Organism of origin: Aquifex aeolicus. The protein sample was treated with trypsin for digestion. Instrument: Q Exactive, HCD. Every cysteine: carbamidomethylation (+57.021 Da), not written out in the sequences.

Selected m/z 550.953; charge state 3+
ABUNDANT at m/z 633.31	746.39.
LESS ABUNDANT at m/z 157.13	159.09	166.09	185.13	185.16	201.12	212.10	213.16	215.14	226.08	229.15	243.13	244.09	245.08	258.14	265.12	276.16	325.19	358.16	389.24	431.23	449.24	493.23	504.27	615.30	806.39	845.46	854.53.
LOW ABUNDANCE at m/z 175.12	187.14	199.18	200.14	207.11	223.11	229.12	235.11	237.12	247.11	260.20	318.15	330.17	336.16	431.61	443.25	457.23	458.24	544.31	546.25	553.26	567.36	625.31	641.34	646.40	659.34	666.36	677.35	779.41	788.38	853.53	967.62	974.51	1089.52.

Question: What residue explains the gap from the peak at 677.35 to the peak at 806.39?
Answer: The separation is 129.04, consistent with glutamate (E) at residue mass 129.04.

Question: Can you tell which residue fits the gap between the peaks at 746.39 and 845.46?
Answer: The spacing comes out at 99.07. That corresponds to valine (V), residue mass 99.07.

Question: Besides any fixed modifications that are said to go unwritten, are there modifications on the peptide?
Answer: The answer is no.

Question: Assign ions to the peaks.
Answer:
y6 746.39
y5 633.31
LDE internal 358.16
y4 504.27
y2 276.16
DE internal 245.08
y2-H2O 258.14
y7 845.46
y3 389.24
VI-CO internal 185.16
IE internal 243.13
a2 157.13
b2 185.13
VI internal 213.16
b4 449.24
LD-CO internal 201.12
TL internal 215.14
y5-H2O 615.30
b4-H2O 431.23
YTLD internal 493.23
b7 806.39
YT internal 265.12
LD internal 229.12
YT-CO internal 237.12
TLD internal 330.17
b7-H2O 788.38
AYT-H2O internal 318.15
AY-CO internal 207.11
y8 974.51
b5-H2O 544.31
b6-H2O 659.34
TL-CO internal 187.14
YT-H2O internal 247.11
b6 677.35
AYT internal 336.16
y9 1089.52
AY internal 235.11
LDEV internal 457.23

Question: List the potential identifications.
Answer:
#1 LAYTLDEVIEDIEK (confidence 99%)

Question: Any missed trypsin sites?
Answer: Missed cleavages: none.

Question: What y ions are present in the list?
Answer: y2, y3, y4, y5, y6, y7, y8 and y9.

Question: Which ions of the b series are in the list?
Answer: b2, b4, b6 and b7.

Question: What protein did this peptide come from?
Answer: Uncharacterized protein aq_054 (aq_054, O66466), residues 102 to 115.